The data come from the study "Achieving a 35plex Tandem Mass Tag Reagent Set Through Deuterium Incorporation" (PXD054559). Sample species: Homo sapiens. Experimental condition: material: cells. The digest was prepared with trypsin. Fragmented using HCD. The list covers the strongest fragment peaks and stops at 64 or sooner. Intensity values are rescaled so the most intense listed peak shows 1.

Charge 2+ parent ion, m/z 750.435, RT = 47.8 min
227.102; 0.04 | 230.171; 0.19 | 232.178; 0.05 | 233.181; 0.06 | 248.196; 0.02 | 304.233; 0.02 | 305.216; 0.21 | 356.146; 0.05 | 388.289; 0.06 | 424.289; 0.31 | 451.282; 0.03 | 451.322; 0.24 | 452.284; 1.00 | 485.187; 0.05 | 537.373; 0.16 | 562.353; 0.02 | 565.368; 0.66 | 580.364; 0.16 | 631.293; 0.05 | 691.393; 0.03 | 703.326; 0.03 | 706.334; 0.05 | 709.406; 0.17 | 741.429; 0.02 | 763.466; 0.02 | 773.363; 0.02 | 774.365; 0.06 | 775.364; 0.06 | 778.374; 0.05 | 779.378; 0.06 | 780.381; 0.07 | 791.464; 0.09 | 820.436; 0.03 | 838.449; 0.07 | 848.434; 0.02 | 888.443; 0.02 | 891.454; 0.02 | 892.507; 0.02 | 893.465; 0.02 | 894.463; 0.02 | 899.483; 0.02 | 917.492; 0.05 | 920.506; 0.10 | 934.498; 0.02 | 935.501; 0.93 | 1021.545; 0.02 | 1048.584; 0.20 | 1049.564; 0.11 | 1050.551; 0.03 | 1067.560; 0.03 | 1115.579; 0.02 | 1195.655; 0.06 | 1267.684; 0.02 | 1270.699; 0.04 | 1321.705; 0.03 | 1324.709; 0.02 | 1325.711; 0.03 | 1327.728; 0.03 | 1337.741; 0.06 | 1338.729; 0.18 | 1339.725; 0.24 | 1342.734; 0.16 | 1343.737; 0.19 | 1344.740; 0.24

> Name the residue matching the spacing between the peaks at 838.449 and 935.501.
For a gap of 97.052, the match is proline (P), with residue mass 97.053.

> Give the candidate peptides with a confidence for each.
[TMTpro]-FLPEEEK[TMTpro] (0.99)

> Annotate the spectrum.
m/z 452.284: b1
m/z 935.501: y5
m/z 565.368: b2
m/z 424.289: a1
m/z 451.322: y1
m/z 305.216: intact tag
m/z 1048.584: y6
m/z 709.406: y3
m/z 580.364: y2
m/z 537.373: a2
m/z 920.506: b5
m/z 791.464: b4
m/z 838.449: y4
m/z 485.187: int. PEEE
m/z 917.492: y5-H2O
m/z 356.146: int. PEE
m/z 227.102: int. PE
m/z 691.393: y3-H2O
m/z 820.436: y4-H2O
m/z 763.466: a4
m/z 892.507: a5
m/z 741.429: prec-H2O 2+
m/z 562.353: y2-H2O